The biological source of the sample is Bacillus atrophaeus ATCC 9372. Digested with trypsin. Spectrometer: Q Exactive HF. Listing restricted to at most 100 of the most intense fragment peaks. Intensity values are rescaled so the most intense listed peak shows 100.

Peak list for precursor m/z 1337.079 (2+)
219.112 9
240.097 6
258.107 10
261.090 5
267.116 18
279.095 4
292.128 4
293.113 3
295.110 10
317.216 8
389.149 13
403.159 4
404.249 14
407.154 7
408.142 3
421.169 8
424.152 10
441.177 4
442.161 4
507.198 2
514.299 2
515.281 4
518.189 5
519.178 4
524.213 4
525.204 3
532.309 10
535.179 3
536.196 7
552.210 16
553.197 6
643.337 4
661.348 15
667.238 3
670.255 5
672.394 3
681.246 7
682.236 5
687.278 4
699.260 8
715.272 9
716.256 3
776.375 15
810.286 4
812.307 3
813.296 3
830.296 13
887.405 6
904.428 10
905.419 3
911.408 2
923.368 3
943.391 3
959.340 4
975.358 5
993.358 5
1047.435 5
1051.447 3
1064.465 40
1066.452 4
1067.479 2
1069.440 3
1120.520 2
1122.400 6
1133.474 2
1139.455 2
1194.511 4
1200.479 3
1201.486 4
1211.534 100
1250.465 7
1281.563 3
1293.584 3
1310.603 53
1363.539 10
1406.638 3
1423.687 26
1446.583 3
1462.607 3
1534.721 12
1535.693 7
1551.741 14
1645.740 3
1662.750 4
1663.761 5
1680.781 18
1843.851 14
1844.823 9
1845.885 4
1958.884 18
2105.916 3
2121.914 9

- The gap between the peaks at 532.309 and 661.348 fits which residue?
  The residue matching the gap of 129.039 is glutamate (E), residue mass 129.043.

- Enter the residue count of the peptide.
  A total of 21 residues.

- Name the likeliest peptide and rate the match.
  YMEQYDYEQLVFC[Carbamidomethyl]QDEQSGLK
Est. probability: 99%

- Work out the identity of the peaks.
  y10: 1211.534
y11: 1310.603
y9: 1064.465
y12: 1423.687
a2: 267.116
y16: 1958.884
y14: 1680.781
b4: 552.210
y6: 661.348
y7: 776.375
y13: 1551.741
y4: 404.249
y15: 1843.851
internal MEQ: 389.149
b6: 830.296
y13-NH3: 1534.721
internal EQ: 258.107
b10: 1363.539
y8: 904.428
b2: 295.110
y5: 532.309
b3: 424.152
y17: 2121.914
b5: 715.272
y3: 317.216
internal EQY: 421.169
internal EQYD: 536.196
internal QYD: 407.154
b9: 1250.465
y8-NH3: 887.405
internal EQ-H2O: 240.097
b8: 1122.400
b7-H2O: 975.358
y9-NH3: 1047.435
internal ME: 261.090
y14-NH3: 1663.761
b7: 993.358
internal EQY-H2O: 403.159
a5: 687.278
y14-H2O: 1662.750
a4: 524.213
y5-NH3: 515.281
internal QY: 292.128
internal YDY: 442.161
y6-H2O: 643.337
internal YD: 279.095
y10-NH3: 1194.511
y11-NH3: 1293.584
b11: 1462.607
b4-NH3: 535.179
y12-NH3: 1406.638
internal DYE: 408.142
internal YE: 293.113
y5-H2O: 514.299

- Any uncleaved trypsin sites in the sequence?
  Missed sites: 0.

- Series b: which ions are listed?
  b2, b3, b4, b5, b6, b7, b8, b9, b10 and b11.

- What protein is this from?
  Leucine dehydrogenase (BATR1942_10345, A0ABM5LYN3), residues 6 to 26.